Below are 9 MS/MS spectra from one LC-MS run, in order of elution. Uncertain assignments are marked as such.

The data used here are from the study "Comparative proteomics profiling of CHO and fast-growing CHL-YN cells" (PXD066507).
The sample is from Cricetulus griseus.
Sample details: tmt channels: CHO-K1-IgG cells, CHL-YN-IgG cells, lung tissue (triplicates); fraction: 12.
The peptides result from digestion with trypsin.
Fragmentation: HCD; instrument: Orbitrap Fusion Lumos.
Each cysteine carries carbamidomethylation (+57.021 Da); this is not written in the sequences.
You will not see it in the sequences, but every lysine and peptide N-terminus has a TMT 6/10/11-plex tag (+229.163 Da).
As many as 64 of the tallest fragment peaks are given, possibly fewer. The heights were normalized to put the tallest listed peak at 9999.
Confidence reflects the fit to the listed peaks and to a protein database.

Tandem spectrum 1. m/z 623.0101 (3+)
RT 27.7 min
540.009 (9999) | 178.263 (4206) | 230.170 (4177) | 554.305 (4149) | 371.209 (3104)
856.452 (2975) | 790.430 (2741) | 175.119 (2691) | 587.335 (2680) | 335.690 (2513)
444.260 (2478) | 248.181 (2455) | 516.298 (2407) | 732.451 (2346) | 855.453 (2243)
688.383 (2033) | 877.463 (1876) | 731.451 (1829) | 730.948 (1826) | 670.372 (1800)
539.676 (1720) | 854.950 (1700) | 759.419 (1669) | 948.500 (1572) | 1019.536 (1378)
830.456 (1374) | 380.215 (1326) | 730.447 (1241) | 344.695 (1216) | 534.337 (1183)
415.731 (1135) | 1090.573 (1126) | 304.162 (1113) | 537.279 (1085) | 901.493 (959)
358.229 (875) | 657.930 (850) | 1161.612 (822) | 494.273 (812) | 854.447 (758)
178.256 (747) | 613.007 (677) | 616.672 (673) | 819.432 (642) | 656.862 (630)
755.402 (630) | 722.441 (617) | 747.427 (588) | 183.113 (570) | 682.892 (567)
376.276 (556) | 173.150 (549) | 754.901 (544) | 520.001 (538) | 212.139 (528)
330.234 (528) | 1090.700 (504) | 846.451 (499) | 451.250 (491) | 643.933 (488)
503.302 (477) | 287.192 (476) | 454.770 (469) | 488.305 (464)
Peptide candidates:
1. GASAATAAAASPRPPQGR isolated at M+1 | 99%
Marked peaks:
- 175.12: y1
- 554.31: y5
- 754.90: y16^2
- 287.19: b1
- 358.23: b2
- 516.30: b4
- 587.34: b5
- 688.38: b6
- 759.42: b7
- 830.46: b8
- 901.49: b9
- 656.86: b13^2
- 846.45: b17^2
- 537.28: y5-NH3
- 877.46: y8-NH3
- 948.50: y9-NH3
- 1019.54: y10-NH3
- 1090.57: y11-NH3
- 1161.61: y12-NH3
- 670.37: b6-H2O
- 330.23: a2
- 488.31: a4
- 616.67: parent-H2O^3
- 230.17: intact tag
- 755.40: y16^2 isotope

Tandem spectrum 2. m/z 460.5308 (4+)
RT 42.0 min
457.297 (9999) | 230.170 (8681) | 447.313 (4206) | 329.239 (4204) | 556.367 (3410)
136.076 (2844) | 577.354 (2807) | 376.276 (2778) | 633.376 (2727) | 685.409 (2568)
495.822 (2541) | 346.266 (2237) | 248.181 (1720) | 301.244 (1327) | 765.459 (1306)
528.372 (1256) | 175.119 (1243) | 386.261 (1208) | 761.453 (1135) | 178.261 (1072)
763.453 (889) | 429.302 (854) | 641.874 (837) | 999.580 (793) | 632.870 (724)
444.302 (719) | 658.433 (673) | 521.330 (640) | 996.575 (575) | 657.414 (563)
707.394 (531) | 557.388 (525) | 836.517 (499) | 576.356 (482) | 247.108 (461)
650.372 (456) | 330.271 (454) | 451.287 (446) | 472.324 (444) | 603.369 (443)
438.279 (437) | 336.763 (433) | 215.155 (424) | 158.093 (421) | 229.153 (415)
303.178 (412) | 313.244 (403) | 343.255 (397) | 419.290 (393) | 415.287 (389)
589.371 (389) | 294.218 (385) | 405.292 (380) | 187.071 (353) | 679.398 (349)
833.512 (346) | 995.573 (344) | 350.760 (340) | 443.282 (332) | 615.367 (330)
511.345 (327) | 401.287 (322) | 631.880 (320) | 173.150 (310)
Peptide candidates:
1. VQVEYKGEAK isolated at M+1 | 99%
Marked peaks:
- 376.28: y1
- 447.31: y2
- 576.36: y3
- 633.38: y4
- 495.82: y5^2
- 577.35: y6^2
- 641.87: y7^2
- 329.24: b1
- 457.30: b2
- 556.37: b3
- 685.41: b4
- 603.37: b6^2
- 631.88: b7^2
- 615.37: y4-H2O
- 632.87: y7-H2O^2
- 301.24: a1
- 429.30: a2
- 528.37: a3
- 657.41: a4
- 187.07: GE internal
- 415.29: KG internal
- 521.33: YK internal
- 650.37: EYK internal
- 707.39: EYKG internal
- 136.08: Imm-Y
- 230.17: intact tag

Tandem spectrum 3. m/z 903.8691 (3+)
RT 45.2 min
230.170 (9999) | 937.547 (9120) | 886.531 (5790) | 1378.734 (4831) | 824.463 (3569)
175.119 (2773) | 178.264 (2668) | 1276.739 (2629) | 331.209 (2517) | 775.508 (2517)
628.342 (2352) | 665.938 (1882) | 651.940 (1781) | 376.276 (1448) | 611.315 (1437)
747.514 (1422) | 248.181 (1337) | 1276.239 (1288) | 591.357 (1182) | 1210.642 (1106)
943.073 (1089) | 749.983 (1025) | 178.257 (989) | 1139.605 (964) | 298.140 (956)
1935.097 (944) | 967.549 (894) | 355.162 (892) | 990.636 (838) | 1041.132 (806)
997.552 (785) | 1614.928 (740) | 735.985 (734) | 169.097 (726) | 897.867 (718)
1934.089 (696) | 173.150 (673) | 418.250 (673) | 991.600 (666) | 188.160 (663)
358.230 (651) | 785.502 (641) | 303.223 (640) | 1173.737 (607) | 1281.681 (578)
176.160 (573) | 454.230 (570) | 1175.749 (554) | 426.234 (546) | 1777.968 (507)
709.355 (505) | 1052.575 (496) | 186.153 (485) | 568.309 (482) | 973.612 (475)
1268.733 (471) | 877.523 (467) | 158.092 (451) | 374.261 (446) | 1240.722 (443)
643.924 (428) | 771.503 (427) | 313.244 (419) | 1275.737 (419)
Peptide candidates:
1. TSKPTKPAASDLPVPAEGVR isolated at M+1 | 99%
Marked peaks:
- 175.12: y1
- 331.21: y3
- 628.34: y6
- 824.46: y8
- 937.55: y9
- 1052.58: y10
- 1139.61: y11
- 1210.64: y12
- 1281.68: y13
- 1378.73: y14
- 1934.09: y17
- 967.55: y17^2
- 418.25: b2
- 775.51: b3
- 973.61: b5
- 665.94: b6^2
- 749.98: b8^2
- 785.50: b9^2
- 886.53: b11^2
- 943.07: b12^2
- 991.60: b13^2
- 1041.13: b14^2
- 158.09: y1-NH3
- 611.32: y6-NH3
- 877.52: b11-H2O^2
- 303.22: a1
- 747.51: a3
- 897.87: parent-NH3^3
- 169.10: PA internal
- 298.14: PAE internal
- 355.16: PAEG internal
- 454.23: PAEGV internal
- 230.17: intact tag
- 1935.10: y17 isotope

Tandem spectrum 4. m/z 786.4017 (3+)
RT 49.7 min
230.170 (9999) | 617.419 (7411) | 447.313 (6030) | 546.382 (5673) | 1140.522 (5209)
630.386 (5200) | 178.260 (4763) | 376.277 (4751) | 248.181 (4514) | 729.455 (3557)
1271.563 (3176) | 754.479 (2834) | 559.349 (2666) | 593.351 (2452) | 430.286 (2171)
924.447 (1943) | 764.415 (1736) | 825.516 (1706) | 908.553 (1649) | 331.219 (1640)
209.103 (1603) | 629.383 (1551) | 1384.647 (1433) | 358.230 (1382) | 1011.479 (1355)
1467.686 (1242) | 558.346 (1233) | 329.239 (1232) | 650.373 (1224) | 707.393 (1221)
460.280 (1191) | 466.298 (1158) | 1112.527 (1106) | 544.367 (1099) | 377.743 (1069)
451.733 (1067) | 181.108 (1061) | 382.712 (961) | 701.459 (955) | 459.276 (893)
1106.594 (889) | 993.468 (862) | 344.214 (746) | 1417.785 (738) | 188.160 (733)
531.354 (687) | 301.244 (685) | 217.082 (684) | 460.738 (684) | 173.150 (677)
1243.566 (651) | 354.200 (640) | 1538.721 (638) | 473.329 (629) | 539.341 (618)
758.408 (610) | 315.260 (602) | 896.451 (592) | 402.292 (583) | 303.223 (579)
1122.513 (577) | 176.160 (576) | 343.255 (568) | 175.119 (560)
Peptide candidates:
1. TVYGGGCSEMLM[Oxidation]AHAVAK isolated at M+1 | 99%
Source protein: T-complex protein 1 subunit beta (Cct2, G3HZ42) | Protein positions: 406-423
Marked peaks:
- 376.28: y1
- 447.31: y2
- 546.38: y3
- 617.42: y4
- 754.48: y5
- 377.74: y5^2
- 825.52: y6
- 331.22: b1
- 430.29: b2
- 593.35: b3
- 650.37: b4
- 707.39: b5
- 764.42: b6
- 924.45: b7
- 1011.48: b8
- 1140.52: b9
- 1271.56: b10
- 1384.65: b11
- 908.55: y7-CH4SO
- 993.47: b8-H2O
- 1122.51: b9-H2O
- 1467.69: b12-CH4SO
- 1538.72: b13-CH4SO
- 303.22: a1
- 402.29: a2
- 896.45: a7
- 1112.53: a9
- 1243.57: a10
- 181.11: AH-CO internal
- 209.10: AH internal
- 217.08: SE internal
- 230.17: intact tag

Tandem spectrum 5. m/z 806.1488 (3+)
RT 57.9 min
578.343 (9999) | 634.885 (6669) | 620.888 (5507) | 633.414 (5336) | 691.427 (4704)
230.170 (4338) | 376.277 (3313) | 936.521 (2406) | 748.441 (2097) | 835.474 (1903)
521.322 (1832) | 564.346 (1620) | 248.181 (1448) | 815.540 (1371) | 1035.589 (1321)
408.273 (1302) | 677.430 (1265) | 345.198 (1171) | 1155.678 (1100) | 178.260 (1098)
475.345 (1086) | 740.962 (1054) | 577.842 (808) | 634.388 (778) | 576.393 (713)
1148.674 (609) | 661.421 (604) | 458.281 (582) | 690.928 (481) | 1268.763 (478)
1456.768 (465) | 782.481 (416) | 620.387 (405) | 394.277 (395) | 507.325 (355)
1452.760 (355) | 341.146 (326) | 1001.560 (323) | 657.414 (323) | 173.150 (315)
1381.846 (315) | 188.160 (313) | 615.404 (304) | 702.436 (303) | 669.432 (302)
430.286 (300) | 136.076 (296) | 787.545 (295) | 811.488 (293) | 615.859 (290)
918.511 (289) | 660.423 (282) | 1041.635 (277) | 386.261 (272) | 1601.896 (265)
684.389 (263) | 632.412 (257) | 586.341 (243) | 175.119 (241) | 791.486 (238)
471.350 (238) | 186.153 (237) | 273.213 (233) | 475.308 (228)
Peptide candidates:
1. DLKPENILVTSN[Deamidated]GTVK | 99%
Precursor mass error: +2.2 ppm
Marked peaks:
- 376.28: y1
- 475.35: y2
- 576.39: y3
- 633.41: y4
- 748.44: y5
- 835.47: y6
- 936.52: y7
- 1035.59: y8
- 1148.67: y9
- 1601.90: y13
- 345.20: b1
- 458.28: b2
- 815.54: b3
- 408.27: b3^2
- 1041.64: b5
- 521.32: b5^2
- 1155.68: b6
- 578.34: b6^2
- 1268.76: b7
- 634.89: b7^2
- 1381.85: b8
- 691.43: b8^2
- 740.96: b9^2
- 791.49: b10^2
- 615.40: y4-H2O
- 918.51: y7-H2O
- 782.48: b10-H2O^2
- 430.29: a2
- 787.55: a3
- 341.15: PEN internal
- 471.35: LK internal
- 230.17: intact tag

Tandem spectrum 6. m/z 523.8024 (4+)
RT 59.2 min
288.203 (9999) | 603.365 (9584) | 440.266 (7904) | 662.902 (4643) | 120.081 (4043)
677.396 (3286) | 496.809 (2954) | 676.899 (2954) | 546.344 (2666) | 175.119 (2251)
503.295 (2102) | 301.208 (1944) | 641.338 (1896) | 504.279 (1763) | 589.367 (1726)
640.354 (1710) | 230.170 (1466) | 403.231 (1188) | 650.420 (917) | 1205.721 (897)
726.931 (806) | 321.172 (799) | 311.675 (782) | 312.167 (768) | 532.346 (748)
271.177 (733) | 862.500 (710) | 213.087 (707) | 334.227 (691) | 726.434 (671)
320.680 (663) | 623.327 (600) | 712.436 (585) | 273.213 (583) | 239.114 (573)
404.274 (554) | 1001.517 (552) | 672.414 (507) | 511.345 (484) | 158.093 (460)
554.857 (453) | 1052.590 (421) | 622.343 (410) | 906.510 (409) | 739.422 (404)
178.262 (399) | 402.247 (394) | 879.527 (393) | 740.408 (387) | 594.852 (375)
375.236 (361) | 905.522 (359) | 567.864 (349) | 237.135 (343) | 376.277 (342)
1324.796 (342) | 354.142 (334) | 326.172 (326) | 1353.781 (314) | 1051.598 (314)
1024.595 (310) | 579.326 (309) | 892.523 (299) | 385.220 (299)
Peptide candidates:
1. APIRPDIVNFVHTN[Deamidated]LR | 95%
Precursor mass error: +0.6 ppm
Marked peaks:
- 175.12: y1
- 288.20: y2
- 403.23: y3
- 504.28: y4
- 641.34: y5
- 321.17: y5^2
- 740.41: y6
- 1001.52: y8
- 301.21: b1
- 511.35: b3
- 334.23: b4^2
- 879.53: b6
- 440.27: b6^2
- 496.81: b7^2
- 546.34: b8^2
- 1205.72: b9
- 603.37: b9^2
- 676.90: b10^2
- 726.43: b11^2
- 158.09: y1-NH3
- 271.18: y2-NH3
- 385.22: y3-H2O
- 623.33: y5-H2O
- 312.17: y5-H2O^2
- 650.42: b4-NH3
- 862.50: b6-NH3
- 594.85: b9-NH3^2
- 273.21: a1
- 213.09: PD internal
- 237.14: VH internal
- 239.11: HT internal
- 326.17: PDI internal
- 354.14: HTN[Deamidated] internal
- 579.33: PIRPD internal
- 120.08: Imm-F
- 230.17: intact tag
- 677.40: b10^2 isotope
- 726.93: b11^2 isotope

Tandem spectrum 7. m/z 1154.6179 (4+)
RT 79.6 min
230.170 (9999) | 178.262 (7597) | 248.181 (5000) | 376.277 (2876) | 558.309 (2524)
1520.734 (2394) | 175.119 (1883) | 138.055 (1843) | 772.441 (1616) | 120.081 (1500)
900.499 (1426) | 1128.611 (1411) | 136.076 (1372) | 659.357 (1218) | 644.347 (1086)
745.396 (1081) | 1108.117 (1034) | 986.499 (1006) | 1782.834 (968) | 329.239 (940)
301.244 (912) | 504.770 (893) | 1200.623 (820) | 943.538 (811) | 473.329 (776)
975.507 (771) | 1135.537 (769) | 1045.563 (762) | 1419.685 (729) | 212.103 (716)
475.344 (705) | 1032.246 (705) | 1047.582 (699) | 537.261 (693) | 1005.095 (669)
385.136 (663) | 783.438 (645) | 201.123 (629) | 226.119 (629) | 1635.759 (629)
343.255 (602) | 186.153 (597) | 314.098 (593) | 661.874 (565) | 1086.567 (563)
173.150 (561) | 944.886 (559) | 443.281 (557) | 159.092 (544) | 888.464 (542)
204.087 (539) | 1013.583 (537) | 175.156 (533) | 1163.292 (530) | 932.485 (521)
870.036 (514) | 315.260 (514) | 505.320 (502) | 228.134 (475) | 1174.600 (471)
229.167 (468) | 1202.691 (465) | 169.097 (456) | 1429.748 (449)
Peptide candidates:
1. VNDTIQIDLETGKITDFIKFDTGNLCMVTGGANLGR isolated at M+1 | 99%
Marked peaks:
- 175.12: y1
- 644.35: y7
- 745.40: y8
- 975.51: y10
- 1135.54: y11
- 1419.69: y14
- 1520.73: y15
- 1635.76: y16
- 1782.83: y17
- 1200.62: y20^2
- 329.24: b1
- 443.28: b2
- 558.31: b3
- 659.36: b4
- 772.44: b5
- 900.50: b6
- 1013.58: b7
- 1128.61: b8
- 943.54: b13^2
- 1108.12: b16^2
- 944.89: b19^3
- 1032.25: b21^3
- 301.24: a1
- 120.08: Imm-F
- 230.17: intact tag

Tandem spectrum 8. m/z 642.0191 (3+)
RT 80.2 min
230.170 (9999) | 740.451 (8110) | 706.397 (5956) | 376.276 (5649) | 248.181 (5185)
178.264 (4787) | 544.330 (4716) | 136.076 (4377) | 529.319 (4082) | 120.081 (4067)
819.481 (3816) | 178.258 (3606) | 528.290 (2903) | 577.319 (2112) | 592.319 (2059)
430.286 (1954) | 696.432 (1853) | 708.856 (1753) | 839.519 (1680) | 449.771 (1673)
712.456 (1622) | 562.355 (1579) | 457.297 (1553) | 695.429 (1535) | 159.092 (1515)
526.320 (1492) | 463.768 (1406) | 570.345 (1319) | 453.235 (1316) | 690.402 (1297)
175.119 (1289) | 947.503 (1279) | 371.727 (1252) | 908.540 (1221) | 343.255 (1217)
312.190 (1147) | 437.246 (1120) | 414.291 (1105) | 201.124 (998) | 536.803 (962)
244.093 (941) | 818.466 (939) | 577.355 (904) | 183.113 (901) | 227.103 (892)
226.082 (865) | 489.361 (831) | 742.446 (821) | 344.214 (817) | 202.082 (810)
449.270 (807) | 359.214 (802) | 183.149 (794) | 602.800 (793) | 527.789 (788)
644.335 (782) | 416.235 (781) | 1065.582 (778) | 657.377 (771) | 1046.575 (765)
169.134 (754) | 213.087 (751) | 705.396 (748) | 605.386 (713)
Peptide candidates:
1. EAFLQEVWEWK isolated at M+1 | 90%
Marked peaks:
- 376.28: y1
- 562.36: y2
- 359.21: b1
- 577.32: b3
- 690.40: b4
- 818.47: b5
- 947.50: b6
- 1046.58: b7
- 120.08: Imm-F
- 159.09: Imm-W
- 230.17: intact tag

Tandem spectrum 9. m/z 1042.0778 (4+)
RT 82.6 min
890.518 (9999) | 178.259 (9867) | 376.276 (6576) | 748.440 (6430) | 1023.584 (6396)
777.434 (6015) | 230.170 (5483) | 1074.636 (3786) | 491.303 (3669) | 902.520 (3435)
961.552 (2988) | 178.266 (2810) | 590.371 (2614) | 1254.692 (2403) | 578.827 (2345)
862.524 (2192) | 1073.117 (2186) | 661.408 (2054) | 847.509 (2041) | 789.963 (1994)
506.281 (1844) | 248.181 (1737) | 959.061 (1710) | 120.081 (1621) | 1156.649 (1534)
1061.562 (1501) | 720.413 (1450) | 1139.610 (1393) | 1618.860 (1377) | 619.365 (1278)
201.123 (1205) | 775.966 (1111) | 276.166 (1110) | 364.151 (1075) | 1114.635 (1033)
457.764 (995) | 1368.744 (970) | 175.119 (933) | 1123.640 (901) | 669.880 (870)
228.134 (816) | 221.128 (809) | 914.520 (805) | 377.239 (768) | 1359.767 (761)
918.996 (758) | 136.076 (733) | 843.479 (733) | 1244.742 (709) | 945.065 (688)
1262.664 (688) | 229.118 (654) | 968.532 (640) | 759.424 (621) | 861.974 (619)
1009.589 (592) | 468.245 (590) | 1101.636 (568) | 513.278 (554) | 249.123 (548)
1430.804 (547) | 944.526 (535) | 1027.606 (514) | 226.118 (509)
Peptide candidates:
1. FELTGIPPAPR[Methyl]GVPQIEVTFDIDANGILNVSAVDK | 80%
Marked peaks:
- 376.28: y1
- 491.30: y2
- 590.37: y3
- 661.41: y4
- 748.44: y5
- 847.51: y6
- 961.55: y7
- 1074.64: y8
- 1244.74: y10
- 377.24: b1
- 506.28: b2
- 619.37: b3
- 720.41: b4
- 777.43: b5
- 890.52: b6
- 789.96: b13^2
- 902.52: b15^2
- 959.06: b16^2
- 1023.58: b17^2
- 1073.12: b18^2
- 1123.64: b19^2
- 1254.69: b21^2
- 1368.74: b23^2
- 944.53: y7-NH3
- 759.42: b5-H2O
- 1114.64: b19-H2O^2
- 862.52: a6
- 201.12: VT internal
- 221.13: TF-CO internal
- 226.12: PQ internal
- 228.13: LN internal
- 229.12: EV internal
- 249.12: TF internal
- 364.15: TFD internal
- 468.25: PQIE internal
- 120.08: Imm-F
- 230.17: intact tag